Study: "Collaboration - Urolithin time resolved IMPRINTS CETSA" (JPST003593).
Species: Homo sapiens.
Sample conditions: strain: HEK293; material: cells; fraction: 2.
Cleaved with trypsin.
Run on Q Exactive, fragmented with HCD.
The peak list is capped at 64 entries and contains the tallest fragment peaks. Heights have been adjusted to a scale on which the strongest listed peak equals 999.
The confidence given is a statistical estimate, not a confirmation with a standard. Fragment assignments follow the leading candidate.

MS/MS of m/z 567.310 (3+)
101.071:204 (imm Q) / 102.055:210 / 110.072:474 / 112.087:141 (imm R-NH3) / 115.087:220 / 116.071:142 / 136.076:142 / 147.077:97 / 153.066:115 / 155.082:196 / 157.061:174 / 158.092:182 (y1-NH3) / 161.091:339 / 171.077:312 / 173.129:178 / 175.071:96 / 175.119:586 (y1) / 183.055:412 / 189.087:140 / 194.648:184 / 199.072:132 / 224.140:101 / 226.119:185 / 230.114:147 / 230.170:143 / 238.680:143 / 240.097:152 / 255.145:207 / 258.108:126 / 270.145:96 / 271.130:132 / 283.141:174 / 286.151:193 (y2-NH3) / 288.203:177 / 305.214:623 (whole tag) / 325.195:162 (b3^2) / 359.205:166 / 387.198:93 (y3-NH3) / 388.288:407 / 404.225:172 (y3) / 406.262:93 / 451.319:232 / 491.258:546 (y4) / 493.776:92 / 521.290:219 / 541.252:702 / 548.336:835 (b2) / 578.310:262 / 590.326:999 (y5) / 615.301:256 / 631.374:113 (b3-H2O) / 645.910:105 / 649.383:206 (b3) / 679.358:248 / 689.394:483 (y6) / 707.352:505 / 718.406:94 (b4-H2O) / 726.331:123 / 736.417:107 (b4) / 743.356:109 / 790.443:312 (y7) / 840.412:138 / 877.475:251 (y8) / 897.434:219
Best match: K(+304.21)DTSSSTVVSTQR (fair); alternatively (+304.21)-KDTSSSTVVSTQR (speculative)
Positional isomers that this scan does not fully resolve.
Source protein: Cytotoxic granule associated RNA binding protein TIA1 (TIA1, P31483); Protein's organism: Homo sapiens